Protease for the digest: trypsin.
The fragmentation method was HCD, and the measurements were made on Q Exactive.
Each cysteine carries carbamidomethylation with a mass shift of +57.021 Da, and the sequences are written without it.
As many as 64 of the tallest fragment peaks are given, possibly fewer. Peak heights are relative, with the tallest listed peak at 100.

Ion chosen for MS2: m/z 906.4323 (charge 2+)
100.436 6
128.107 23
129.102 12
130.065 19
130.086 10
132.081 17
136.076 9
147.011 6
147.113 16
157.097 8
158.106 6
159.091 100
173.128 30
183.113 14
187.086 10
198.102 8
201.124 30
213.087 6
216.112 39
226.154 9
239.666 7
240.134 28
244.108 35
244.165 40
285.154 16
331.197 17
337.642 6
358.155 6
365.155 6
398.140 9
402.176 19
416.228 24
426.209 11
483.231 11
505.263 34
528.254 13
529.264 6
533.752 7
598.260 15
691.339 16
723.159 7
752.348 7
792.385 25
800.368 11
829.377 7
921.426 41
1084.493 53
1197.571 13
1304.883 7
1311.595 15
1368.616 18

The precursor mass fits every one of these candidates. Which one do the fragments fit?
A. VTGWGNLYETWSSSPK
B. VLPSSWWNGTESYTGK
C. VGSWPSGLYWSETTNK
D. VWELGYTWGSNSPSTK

Candidate A, VTGWGNLYETWSSSPK. Matches among the b and y ions: 10 for A, 2 for B, 2 for C and 1 for D.

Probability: 99%
Annotated peaks: 159.091 [imm. W], 1084.493 [y9+], 921.426 [y8+], 244.165 [y2+], 216.112 [int(GW-CO)], 244.108 [int(GW)], 505.263 [y5+], 173.128 [a2+], 201.124 [b2+], 240.134 [b3-H2O+], 792.385 [y7+], 402.176 [int(TGWG)], 331.197 [y3+], 691.339 [y6+], 285.154 [int(GNL)], 147.113 [y1+], 598.260 [b6-NH3+], 183.113 [b2-H2O+], 1197.571 [y10+], 129.102 [y1-H2O+], 483.231 [b5-H2O+], 426.209 [b4-H2O+], 130.086 [y1-NH3+], 226.154 [y2-H2O+], 136.076 [imm. Y], 533.752 [y9-H2O++]